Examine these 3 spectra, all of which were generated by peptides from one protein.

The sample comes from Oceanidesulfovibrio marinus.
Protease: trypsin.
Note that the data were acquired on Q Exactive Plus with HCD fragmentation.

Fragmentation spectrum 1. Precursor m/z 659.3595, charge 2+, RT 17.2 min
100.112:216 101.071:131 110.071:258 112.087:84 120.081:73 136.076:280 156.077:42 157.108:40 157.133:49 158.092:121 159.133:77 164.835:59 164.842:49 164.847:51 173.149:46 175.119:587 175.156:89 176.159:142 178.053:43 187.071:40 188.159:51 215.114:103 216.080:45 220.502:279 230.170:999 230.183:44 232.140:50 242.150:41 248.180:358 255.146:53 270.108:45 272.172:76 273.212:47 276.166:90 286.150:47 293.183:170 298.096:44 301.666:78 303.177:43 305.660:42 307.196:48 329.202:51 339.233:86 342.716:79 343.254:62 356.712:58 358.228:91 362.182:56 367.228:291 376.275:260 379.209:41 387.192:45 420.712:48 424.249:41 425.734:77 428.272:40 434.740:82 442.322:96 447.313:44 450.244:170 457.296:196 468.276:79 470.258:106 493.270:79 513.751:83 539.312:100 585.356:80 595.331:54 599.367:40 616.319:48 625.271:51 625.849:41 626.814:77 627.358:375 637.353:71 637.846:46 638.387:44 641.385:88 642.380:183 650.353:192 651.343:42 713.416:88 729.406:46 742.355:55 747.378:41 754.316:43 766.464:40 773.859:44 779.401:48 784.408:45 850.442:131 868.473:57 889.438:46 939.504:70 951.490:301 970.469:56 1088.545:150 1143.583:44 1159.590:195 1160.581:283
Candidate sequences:
#1 [+229.1629]-HTAVTEAFGR	near certain, 99%
What each peak is:
230.170  whole tag
175.119  y1
951.490  y9
367.228  b1
110.071  H immonium
650.353  p-18^2+
450.244  y4
850.442  y8
158.092  y1-17
470.258  b7^2+
215.114  y2-17
539.312  b3
339.233  a1
112.087  R-17 immonium
434.740  b6^2+
468.276  b2
425.734  b6-18^2+
120.081  F immonium
939.504  b7
868.473  b6
362.182  y3-17
232.140  y2
779.401  y7
1143.583  b9
638.387  b4
379.209  y3
157.108  y1-18

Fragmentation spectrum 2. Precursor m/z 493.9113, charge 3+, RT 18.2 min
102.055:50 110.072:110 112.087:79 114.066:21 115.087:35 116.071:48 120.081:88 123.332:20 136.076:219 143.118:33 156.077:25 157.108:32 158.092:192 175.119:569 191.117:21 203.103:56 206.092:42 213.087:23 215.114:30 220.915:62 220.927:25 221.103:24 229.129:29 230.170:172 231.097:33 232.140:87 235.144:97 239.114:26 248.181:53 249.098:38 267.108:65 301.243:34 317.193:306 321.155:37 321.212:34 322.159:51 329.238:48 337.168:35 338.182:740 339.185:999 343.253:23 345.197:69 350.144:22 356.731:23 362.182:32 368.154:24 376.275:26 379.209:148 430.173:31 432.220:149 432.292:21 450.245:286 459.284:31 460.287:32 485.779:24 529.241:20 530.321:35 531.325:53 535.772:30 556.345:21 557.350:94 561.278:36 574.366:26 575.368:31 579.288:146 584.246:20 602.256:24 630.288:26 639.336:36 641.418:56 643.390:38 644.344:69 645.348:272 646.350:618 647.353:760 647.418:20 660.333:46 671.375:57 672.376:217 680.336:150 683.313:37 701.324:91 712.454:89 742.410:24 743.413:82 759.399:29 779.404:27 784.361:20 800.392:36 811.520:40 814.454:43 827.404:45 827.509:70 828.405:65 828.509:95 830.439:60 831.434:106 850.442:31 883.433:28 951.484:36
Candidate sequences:
#1 VYEHTAVTEAFGR	near certain, 99%
What each peak is:
175.119  y1
450.245  y4
136.076  Y immonium
158.092  y1-17
680.336  y6
379.209  y3
579.288  y5
110.072  H immonium
235.144  a2
701.324  b6
120.081  F immonium
232.140  y2
112.087  R-17 immonium
102.055  E immonium
683.313  b6-18
561.278  y5-18
800.392  b7
951.484  y9
362.182  y3-17
157.108  y1-18
850.442  y8
430.173  int YEH
215.114  y2-17
535.772  y10-18^2+
883.433  b8-18
779.404  y7
630.288  b5
368.154  int EHT
350.144  int EHT-18
529.241  b4

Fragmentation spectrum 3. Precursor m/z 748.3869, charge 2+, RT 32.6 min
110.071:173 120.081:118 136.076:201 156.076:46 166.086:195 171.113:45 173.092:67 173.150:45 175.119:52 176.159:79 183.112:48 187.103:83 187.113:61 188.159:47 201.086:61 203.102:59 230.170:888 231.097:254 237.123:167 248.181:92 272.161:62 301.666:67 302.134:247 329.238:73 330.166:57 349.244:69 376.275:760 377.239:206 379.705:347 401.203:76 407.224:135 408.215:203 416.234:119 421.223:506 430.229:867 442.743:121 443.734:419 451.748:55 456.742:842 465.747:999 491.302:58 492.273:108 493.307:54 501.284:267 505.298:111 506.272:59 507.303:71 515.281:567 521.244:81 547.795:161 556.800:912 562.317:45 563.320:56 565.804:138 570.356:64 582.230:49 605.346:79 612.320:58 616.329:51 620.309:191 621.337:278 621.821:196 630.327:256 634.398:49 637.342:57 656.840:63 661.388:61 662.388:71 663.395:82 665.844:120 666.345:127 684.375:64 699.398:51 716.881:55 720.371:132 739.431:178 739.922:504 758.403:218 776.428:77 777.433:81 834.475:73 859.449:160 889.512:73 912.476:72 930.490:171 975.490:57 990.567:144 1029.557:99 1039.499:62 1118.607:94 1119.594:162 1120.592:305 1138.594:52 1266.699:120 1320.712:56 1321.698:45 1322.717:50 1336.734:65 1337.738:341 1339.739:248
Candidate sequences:
#1 [+229.1629]-VYEHTAVTEAF	near certain, 99%
What each peak is:
465.747  b6^2+
556.800  b8-18^2+
230.170  whole tag
430.229  b5^2+
456.742  b6-18^2+
515.281  b7^2+
421.223  b5-18^2+
630.327  b9^2+
231.097  int TE
302.134  int TEA
758.403  b4
136.076  Y immonium
166.086  y1
110.071  H immonium
930.490  b6
237.123  y2
859.449  b5
565.804  b8^2+
666.345  b10^2+ iso1
665.844  b10^2+
120.081  F immonium
1029.557  b7
401.203  int AVTE
329.238  b1
912.476  b6-18
173.092  int TA
656.840  b10-18^2+
272.161  int TAV
201.086  int EA
506.272  b7-18^2+
203.102  int TE-28
330.166  int VTE
171.113  int AV

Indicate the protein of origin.
Iron-sulfur cluster carrier protein (DQK91_17290, A0A6P1ZEL3).

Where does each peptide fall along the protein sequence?
VYEHTAVTEAF (264-274), VYEHTAVTEAFGR (264-276), HTAVTEAFGR (267-276).

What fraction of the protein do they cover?
They account for 13 of the protein's 412 residues (3%).